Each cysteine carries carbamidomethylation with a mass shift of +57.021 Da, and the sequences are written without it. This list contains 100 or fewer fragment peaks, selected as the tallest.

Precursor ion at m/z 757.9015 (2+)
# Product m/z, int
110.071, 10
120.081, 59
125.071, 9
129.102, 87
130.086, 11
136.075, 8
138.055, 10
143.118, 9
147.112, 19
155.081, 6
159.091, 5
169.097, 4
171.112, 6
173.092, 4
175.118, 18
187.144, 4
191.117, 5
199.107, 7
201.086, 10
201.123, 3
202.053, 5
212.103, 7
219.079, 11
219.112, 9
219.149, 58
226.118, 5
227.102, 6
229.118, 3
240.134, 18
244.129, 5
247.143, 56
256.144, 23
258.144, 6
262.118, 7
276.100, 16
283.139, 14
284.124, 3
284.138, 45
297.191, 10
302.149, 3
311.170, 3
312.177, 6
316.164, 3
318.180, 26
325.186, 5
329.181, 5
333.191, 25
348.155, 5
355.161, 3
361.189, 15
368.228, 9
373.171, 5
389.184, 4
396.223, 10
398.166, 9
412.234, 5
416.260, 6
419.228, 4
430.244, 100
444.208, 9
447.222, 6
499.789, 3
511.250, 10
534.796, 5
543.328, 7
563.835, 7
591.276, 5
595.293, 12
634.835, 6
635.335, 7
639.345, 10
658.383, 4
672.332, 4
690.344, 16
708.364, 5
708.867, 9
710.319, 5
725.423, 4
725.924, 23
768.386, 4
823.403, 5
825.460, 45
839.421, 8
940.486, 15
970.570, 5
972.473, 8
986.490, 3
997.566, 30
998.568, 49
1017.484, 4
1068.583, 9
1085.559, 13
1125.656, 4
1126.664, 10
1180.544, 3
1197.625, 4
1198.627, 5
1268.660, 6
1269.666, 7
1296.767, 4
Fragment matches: 147.112 y1+ +K; 333.191 y2+ +W; 430.244 y3+ +P; 543.328 y4+ +I; 825.460 y7+ +PAN; 940.486 y8+ +D; 1068.583 y9+ +K; 534.796 y9++; 1197.625 y10+ +E; 1268.660 y11+ +A; 634.835 y11++; 708.364 y12++ +F; 247.143 b2+ +VF; 318.180 b3+ +A; 447.222 b4+ +E; 690.344 b6+ +KD; 972.473 b9+ +PAN; 1085.559 b10+ +I; 129.102 y1-H2O+; 130.086 y1-NH3+; 316.164 y2-NH3+; 412.234 y3-H2O+; 672.332 b6-H2O+; 219.149 a2+; 419.228 a4+; 169.097 internal-PA; 173.092 internal-AE-CO; 191.117 internal-FA-CO; 201.086 internal-AE; 219.112 internal-FA; 240.134 internal-EK-H2O; 244.129 internal-KD; 256.144 internal-PW-CO; 258.144 internal-EK; 283.139 internal-PAN; 284.124 internal-DPA; 284.138 internal-PW; 311.170 internal-AEK-H2O; 325.186 internal-NIP; 329.181 internal-AEK; 348.155 internal-FAE; 355.161 internal-EKD-H2O; 373.171 internal-EKD; 396.223 internal-PANI; 398.166 internal-DPAN; 444.208 internal-AEKD; 120.081 immonium F; 159.091 immonium W; 635.335 y11++ iso1; 1198.627 y10+ iso1; 1269.666 y11+ iso1
Candidates:
#1 VFAEKDPANIPWK	firm
Modifications: none | Calculated monoisotopic mass: 1513.7929 Da | Intensity explained: 66% | Bonds covered: 10 of 12 | Protein: Glyceraldehyde-3-phosphate dehydrogenase (gap, B5Y8H9) | Species: Coprothermobacter proteolyticus | Precursor neutral mass: 1513.788 Da

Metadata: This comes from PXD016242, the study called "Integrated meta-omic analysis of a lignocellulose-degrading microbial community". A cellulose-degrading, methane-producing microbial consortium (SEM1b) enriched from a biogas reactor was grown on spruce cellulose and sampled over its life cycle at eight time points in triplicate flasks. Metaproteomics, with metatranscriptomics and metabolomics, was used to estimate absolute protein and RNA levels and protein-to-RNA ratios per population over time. Conditions of this sample: organism: SEM1b microbial consortium (Ruminiclostridium thermocellum, Coprothermobacter proteolyticus, Methanothermobacter thermautotrophicus and others); material: cells from culture; medium: spruce cellulose medium; time: 18 h. Proteins were subjected to digestion with trypsin. Instrument = Q Exactive; fragmentation = HCD.